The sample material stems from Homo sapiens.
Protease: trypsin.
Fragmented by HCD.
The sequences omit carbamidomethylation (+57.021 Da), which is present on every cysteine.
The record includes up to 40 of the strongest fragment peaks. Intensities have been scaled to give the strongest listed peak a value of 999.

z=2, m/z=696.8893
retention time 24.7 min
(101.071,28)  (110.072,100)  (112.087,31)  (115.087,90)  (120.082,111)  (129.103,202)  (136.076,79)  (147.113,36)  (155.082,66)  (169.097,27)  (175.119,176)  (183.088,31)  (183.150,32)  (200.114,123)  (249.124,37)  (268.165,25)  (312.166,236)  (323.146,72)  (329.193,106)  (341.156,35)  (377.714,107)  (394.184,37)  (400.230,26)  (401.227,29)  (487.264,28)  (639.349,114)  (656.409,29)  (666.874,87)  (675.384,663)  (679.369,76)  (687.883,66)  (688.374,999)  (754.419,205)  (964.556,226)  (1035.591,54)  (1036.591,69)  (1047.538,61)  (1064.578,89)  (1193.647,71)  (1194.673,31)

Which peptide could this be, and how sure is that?
[Carbamyl]-RASAPLPGLSAPGR (99%)

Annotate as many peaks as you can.
112.087 imm. R-NH3 | 155.082 internal PG | 169.097 internal AP | 175.119 y1 | 200.114 b1 | 268.165 internal LPG | 312.166 y3-NH3 | 329.193 y3 | 341.156 b3-NH3 | 377.714 y8++ | 400.230 y4 | 487.264 y5 | 639.349 b6 | 687.883 parent-H2O++ | 688.374 parent-NH3++ | 754.419 y8 | 964.556 y10 | 1035.591 y11 | 1036.591 a11 | 1064.578 b11 | 1193.647 y13

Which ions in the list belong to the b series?
b1, b6 and b11.

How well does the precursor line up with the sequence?
The computed m/z is 696.8889; the error is therefore +0.5 ppm.